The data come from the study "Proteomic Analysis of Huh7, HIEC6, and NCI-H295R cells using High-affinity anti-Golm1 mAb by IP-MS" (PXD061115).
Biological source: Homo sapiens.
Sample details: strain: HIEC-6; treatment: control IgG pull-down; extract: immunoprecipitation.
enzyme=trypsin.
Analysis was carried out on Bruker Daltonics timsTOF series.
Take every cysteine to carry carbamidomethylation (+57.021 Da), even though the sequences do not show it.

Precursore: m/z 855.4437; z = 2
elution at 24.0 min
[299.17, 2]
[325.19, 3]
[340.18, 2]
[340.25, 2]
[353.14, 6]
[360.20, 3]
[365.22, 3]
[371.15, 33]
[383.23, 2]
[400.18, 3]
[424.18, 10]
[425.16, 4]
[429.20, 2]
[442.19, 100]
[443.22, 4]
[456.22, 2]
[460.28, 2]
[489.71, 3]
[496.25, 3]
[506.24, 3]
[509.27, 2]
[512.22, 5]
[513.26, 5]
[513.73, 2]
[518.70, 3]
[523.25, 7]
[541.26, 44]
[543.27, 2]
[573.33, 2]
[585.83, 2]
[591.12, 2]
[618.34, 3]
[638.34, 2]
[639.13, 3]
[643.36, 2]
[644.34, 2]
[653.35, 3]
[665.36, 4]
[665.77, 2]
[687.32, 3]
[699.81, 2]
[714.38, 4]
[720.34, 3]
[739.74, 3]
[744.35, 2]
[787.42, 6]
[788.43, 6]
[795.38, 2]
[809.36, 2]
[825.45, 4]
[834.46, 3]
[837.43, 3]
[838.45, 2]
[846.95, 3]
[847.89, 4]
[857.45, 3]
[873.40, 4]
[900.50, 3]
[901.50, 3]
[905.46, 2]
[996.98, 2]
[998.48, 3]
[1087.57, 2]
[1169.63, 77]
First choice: (+42.01)-EAQAVPATLPELEATK
Est. probability: 0.40
Observed mass: 1708.873 Da
Fragment assignments:
[299.17, 2] = n/a
[325.19, 3] = n/a
[340.18, 2] = int. LPE
[340.25, 2] = n/a
[353.14, 6] = b3-H2O
[360.20, 3] = n/a
[365.22, 3] = n/a
[371.15, 33] = b3
[383.23, 2] = int. PATL
[400.18, 3] = n/a
[424.18, 10] = b4-H2O
[425.16, 4] = b4-NH3
[429.20, 2] = n/a
[442.19, 100] = b4
[443.22, 4] = n/a
[456.22, 2] = n/a
[460.28, 2] = n/a
[489.71, 3] = n/a
[496.25, 3] = n/a
[506.24, 3] = n/a
[509.27, 2] = n/a
[512.22, 5] = n/a
[513.26, 5] = n/a
[513.73, 2] = n/a
[518.70, 3] = n/a
[523.25, 7] = b5-H2O
[541.26, 44] = b5
[543.27, 2] = n/a
[573.33, 2] = n/a
[585.83, 2] = n/a
[591.12, 2] = n/a
[618.34, 3] = n/a
[638.34, 2] = n/a
[639.13, 3] = n/a
[643.36, 2] = n/a
[644.34, 2] = n/a
[653.35, 3] = n/a
[665.36, 4] = n/a
[665.77, 2] = n/a
[687.32, 3] = n/a
[699.81, 2] = n/a
[714.38, 4] = n/a
[720.34, 3] = n/a
[739.74, 3] = n/a
[744.35, 2] = n/a
[787.42, 6] = y7
[788.43, 6] = n/a
[795.38, 2] = n/a
[809.36, 2] = n/a
[825.45, 4] = n/a
[834.46, 3] = n/a
[837.43, 3] = n/a
[838.45, 2] = n/a
[846.95, 3] = n/a
[847.89, 4] = n/a
[857.45, 3] = n/a
[873.40, 4] = n/a
[900.50, 3] = y8
[901.50, 3] = n/a
[905.46, 2] = b9-H2O
[996.98, 2] = n/a
[998.48, 3] = n/a
[1087.57, 2] = n/a
[1169.63, 77] = y11